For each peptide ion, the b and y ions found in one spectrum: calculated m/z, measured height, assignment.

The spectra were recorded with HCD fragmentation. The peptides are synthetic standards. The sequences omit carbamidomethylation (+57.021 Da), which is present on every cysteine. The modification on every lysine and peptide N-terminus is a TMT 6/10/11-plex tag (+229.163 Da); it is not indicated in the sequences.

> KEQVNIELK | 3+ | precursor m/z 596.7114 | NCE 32
294.218/5 b1^2+,
358.739/34 b2^2+,
376.276/29 y1,
422.768/53 b3^2+,
423.268/15 y5^2+,
472.302/33 b4^2+,
472.803/12 y6^2+,
489.360/34 y2,
529.324/100 b5^2+,
585.866/34 b6^2+,
618.402/55 y3,
650.387/54 b7^2+,
706.929/16 b8^2+,
731.486/24 y4,
844.529/12 b3,
845.529/30 y5,
943.598/7 b4,
944.598/10 y6,
1057.641/5 b5,
1072.656/10 y7,
1170.725/4 b6,
1299.767/4 b7

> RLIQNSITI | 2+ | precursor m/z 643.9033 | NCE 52
132.102/59 y1,
233.150/47 y2,
370.753/91 b4^2+,
386.271/100 b1,
427.774/68 b5^2+,
471.290/8 b6^2+,
499.355/37 b2,
612.439/59 b3,
740.498/35 b4,
854.541/38 b5,
941.573/6 b6

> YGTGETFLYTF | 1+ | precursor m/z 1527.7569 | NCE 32
393.234/32 b1,
450.255/18 b2,
551.303/21 b3,
608.324/17 b4,
737.367/71 b5,
838.414/75 b6,
985.483/100 b7,
1098.567/72 b8,
1261.630/23 b9,
1362.678/5 b10

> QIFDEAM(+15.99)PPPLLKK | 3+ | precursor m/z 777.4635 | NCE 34
358.229/15 b1,
367.270/1 y2^2+,
376.276/9 y1,
423.812/3 y3^2+,
471.313/16 b2,
528.881/15 y5^2+,
577.407/30 y6^2+,
618.381/9 b3,
625.934/100 y7^2+,
699.451/2 y8^2+,
733.408/20 b4,
733.534/6 y2,
734.970/1 y9^2+,
799.491/1 y10^2+,
846.618/5 y3,
862.451/18 b5,
933.488/25 b6,
959.702/2 y4,
1080.523/12 b7,
1153.807/13 y6,
1250.860/10 y7

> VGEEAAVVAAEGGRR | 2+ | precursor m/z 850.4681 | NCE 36
175.119/100 y1,
329.239/19 b1,
331.220/4 y2,
386.260/9 b2,
445.263/11 y4,
515.303/12 b3,
593.320/9 y12^2+,
644.345/17 b4,
645.343/5 y6,
715.382/13 b5,
716.380/6 y7,
763.412/28 b14^2+,
786.419/68 b6,
815.448/5 y8,
885.488/21 b7,
914.517/6 y9,
984.556/16 b8,
985.554/8 y10,
1055.593/11 b9,
1056.591/16 y11,
1185.633/7 y12,
1255.673/16 b11,
1369.716/6 b13,
1371.698/6 y14,
1525.817/32 b14

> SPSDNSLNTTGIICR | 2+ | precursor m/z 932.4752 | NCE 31
175.119/29 y1,
317.202/88 b1,
335.150/7 y2,
448.234/6 y3,
501.287/6 b3,
616.314/100 b4,
618.339/6 y5,
719.387/6 y6,
730.357/6 b5,
774.378/35 y14^2+,
817.389/4 b6,
820.435/11 y7,
930.473/13 b7,
934.477/15 y8,
1044.516/13 b8,
1047.562/7 y9,
1134.594/7 y10,
1145.564/5 b9,
1246.611/5 b10,
1248.636/93 y11,
1303.633/12 b11,
1416.717/16 b12,
1529.801/12 b13,
1547.748/99 y14,
1689.832/14 b14